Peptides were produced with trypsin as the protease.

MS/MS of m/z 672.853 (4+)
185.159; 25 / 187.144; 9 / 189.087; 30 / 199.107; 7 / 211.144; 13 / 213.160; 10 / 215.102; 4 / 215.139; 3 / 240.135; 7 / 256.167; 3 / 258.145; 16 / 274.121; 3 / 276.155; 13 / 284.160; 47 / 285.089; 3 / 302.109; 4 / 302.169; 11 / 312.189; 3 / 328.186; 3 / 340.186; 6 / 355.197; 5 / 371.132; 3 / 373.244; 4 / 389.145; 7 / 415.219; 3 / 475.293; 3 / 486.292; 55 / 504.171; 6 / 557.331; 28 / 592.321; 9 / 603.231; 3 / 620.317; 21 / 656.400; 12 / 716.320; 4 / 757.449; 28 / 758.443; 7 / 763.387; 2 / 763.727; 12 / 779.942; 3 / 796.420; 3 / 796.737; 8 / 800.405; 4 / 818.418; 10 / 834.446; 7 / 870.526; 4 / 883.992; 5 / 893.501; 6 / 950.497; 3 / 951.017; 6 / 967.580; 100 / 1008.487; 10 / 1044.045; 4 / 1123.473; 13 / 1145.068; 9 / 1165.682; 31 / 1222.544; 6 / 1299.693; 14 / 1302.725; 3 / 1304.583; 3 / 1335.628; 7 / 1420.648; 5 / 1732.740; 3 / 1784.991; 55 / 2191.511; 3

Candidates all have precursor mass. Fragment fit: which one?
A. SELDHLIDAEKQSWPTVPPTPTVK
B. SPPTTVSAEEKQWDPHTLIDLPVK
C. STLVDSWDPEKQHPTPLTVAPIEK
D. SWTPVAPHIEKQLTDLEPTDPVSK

Best fit: C

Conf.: confident, 99%
Peak annotations:
mz,ion
967.580,y9
486.292,y4
1784.991,y16
284.160,b3-H2O
1165.682,y11
189.087,b2
757.449,y7
557.331,y5
620.317,int(PEKQH)
258.145,y2-H2O
211.144,int(PL)
276.155,y2
656.400,y6
302.169,b3
213.160,int(LV)
1008.487,b18-NH3 2+
187.144,int(TL-CO)
389.145,int(DSW)
199.107,int(PT)
340.186,int(PIE)
504.171,int(DSWD)
883.992,y16-H2O 2+
355.197,int(PEK)
870.526,y8
215.102,int(VD)
779.942,y14 2+
371.132,int(DSW-H2O)
312.189,int(TPL)
274.121,int(SW)
415.219,int(LVDS)
950.497,y17 2+
215.139,int(TL)
328.186,int(LVD)
1302.725,y12
475.293,y9-H2O 2+
796.420,y21 3+
763.387,y20 3+